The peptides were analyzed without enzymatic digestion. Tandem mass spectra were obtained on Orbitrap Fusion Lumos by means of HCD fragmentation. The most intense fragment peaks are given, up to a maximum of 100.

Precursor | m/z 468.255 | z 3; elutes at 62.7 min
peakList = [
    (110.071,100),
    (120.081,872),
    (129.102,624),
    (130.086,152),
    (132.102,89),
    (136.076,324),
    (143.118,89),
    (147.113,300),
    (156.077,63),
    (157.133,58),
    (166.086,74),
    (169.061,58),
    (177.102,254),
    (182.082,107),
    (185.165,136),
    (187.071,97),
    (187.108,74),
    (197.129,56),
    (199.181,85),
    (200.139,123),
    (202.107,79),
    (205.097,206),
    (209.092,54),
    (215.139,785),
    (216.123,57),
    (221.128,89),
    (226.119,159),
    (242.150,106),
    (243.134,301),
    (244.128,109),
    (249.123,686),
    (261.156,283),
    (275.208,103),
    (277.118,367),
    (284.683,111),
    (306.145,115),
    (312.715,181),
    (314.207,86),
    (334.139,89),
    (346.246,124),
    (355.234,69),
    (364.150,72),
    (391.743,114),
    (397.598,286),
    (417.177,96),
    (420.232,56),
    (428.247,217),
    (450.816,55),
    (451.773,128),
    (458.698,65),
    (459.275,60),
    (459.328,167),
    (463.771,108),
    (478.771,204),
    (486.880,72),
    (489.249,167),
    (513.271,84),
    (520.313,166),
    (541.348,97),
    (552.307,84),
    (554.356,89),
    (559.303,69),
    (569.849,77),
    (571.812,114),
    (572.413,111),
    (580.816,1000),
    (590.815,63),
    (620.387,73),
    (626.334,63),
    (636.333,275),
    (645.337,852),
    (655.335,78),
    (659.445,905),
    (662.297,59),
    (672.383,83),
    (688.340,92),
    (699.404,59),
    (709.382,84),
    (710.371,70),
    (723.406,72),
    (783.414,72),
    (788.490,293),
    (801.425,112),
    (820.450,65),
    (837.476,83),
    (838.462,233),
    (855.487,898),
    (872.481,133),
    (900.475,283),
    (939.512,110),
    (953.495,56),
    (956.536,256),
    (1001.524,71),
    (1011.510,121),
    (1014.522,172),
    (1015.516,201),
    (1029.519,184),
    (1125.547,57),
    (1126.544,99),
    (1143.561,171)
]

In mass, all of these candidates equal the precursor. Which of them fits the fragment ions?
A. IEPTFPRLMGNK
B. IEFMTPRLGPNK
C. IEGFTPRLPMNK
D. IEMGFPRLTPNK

Candidate C, IEGFTPRLPMNK.

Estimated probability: 0.99
Ion assignments:
147.113 y(1)
261.156 y(2)
489.249 y(4)
855.487 y(7)
428.247 y(7)^2+
956.536 y(8)
478.771 y(8)^2+
552.307 y(9)^2+
580.816 y(10)^2+
243.134 b(2)
801.425 b(7)
129.102 y(1)-H2O
130.086 y(1)-NH3
244.128 y(2)-NH3
838.462 y(7)-NH3
939.512 y(8)-NH3
636.333 y(11)-H2O^2+
783.414 b(7)-H2O
215.139 a(2)
169.061 internal-EG-H2O
177.102 internal-GF-CO
187.071 internal-EG
205.097 internal-GF
221.128 internal-FT-CO
249.123 internal-FT
306.145 internal-GFT
334.139 internal-EGF
709.382 internal-PRLPMN
120.081 imm(F)